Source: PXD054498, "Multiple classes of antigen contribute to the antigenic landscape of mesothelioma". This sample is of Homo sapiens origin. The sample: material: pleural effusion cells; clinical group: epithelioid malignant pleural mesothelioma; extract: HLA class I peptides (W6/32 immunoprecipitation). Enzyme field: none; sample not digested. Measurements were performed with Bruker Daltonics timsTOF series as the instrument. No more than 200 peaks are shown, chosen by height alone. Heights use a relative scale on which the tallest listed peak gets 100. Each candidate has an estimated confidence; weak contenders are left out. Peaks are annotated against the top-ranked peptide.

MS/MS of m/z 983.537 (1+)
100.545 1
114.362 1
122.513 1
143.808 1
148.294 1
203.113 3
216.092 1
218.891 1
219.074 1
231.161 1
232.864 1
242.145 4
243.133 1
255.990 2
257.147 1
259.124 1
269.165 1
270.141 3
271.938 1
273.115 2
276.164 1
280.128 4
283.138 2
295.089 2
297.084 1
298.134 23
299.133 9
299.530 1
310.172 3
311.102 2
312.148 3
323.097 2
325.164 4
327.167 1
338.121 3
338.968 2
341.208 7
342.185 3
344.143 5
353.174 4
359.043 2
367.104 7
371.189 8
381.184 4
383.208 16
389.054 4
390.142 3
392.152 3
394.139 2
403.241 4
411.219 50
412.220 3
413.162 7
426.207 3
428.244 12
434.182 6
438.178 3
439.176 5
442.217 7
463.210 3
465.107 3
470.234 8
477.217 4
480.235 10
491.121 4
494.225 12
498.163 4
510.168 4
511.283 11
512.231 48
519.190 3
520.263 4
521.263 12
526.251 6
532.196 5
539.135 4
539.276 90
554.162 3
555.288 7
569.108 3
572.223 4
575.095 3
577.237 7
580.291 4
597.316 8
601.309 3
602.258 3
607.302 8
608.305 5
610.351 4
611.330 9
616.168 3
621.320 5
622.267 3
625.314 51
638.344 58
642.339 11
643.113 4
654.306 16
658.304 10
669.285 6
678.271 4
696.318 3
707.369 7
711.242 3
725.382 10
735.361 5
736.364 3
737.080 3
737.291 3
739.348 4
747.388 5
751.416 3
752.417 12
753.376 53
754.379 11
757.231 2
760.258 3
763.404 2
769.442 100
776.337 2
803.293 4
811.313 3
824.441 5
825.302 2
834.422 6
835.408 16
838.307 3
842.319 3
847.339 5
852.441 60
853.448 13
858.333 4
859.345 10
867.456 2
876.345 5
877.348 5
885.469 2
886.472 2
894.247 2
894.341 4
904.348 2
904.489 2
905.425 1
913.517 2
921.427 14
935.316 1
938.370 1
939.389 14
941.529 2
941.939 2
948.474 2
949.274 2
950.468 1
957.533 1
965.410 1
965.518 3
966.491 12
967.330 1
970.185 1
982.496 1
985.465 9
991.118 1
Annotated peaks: y7+ 769.442 | b5+ 512.231 | b6+ +I 625.314 | b7+ +Q 753.376 | b8+ +V 852.441 | y7-NH3+ 752.417 | b5-H2O+ 494.225 | b6-H2O+ 607.302 | b7-H2O+ 735.361 | b8-H2O+ 834.422 | b8-NH3+ 835.408 | a6+ 597.316 | a7+ 725.382 | a8+ 824.441 | prec-H2O+ 965.518 | PAE-H2O internal 280.128 | PAE internal 298.134 | EIQ-H2O internal 353.174 | EIQ internal 371.189 | PAEI internal 411.219 | PAEIQ internal 539.276 | PAEIQV internal 638.344 | PAE internal M+1 299.133 | PAEI internal M+1 412.220 | b6-H2O+ M+1 608.305 | b7-H2O+ M+1 736.364 | b7+ M+1 754.379 | b8+ M+1 853.448
Top candidate: DVPAEIQVL - very strong
Elemental formula: C44H74N10O15
Matched intensity: 57%
Bonds covered: 5 of 8
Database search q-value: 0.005
From protein: Eukaryotic translation initiation factor 2-alpha kinase 1 (EIF2AK1, Q9BQI3)
Protein positions: 42-50
Species: Homo sapiens